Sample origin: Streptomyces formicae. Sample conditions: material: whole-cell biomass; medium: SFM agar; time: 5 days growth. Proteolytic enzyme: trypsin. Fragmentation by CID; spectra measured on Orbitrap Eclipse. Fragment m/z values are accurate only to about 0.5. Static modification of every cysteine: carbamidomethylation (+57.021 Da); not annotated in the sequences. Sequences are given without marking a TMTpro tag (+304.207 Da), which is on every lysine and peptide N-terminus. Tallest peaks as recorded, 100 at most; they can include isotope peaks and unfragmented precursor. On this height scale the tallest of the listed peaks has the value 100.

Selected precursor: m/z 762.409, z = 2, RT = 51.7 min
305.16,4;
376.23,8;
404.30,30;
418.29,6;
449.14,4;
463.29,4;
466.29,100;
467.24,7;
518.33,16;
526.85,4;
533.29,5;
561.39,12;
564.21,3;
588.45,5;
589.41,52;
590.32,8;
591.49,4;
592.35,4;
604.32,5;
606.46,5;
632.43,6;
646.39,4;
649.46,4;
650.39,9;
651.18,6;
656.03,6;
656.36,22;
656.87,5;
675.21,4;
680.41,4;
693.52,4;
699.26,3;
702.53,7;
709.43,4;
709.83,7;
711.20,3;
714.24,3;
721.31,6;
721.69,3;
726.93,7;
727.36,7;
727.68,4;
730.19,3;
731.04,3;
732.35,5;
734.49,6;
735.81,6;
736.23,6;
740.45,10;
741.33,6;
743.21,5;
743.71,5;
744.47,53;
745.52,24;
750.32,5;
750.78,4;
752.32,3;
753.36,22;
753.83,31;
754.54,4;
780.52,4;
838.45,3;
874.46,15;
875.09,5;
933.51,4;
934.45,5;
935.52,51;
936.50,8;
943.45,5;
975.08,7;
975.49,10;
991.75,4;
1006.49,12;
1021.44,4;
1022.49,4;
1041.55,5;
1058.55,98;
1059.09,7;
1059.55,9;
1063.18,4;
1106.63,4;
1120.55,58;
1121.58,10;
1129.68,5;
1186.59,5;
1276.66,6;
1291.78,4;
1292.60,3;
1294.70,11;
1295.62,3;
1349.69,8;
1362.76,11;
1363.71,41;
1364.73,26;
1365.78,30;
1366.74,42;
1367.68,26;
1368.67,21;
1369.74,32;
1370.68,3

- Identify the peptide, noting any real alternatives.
  1) VNAPGTVDAGYR, firm

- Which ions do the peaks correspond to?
  466.29 -> y4 | 680.41 -> y6 | 838.45 -> y8 | 935.52 -> y9 | 1006.49 -> y10 | 1120.55 -> y11 | 404.30 -> b1 | 518.33 -> b2 | 589.41 -> b3 | 1058.55 -> b8 | 1129.68 -> b9 | 1186.59 -> b10 | 1349.69 -> b11 | 564.21 -> y5-NH3 | 1041.55 -> b8-NH3 | 376.23 -> a1 | 561.39 -> a3 | 753.83 -> p-H2O^2 | 467.24 -> y4 isotope | 590.32 -> b3 isotope | 936.50 -> y9 isotope | 1121.58 -> y11 isotope

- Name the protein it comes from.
  Deoxyuridine 5'-triphosphate nucleotidohydrolase (dut, A0A291QHV0), residues 80 to 91.

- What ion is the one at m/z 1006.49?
  m/z 1006.49 corresponds to y10, i.e. the last 10 residues (APGTVDAGYR), charge 1+.

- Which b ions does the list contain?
  b1, b2, b3, b8, b9, b10 and b11.

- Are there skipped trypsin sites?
  Missed cleavages: none.